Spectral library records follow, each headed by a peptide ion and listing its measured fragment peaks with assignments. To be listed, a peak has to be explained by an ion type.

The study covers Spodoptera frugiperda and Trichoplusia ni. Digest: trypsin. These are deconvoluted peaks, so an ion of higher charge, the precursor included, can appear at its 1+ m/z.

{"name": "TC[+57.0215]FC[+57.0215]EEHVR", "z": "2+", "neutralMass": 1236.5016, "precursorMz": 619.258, "peak_list": [[110.072,121,"imm H"],[120.081,542,"imm F"],[133.043,159,"imm C(cam)"],[175.119,439,"y1"],[234.091,184,"a2"],[262.085,600,"b2"],[274.187,172,"y2"],[411.246,294,"y3"],[540.289,243,"y4"],[669.331,301,"y5"],[829.361,756,"y6"],[976.429,999,"y7"]]}
Probability: 99%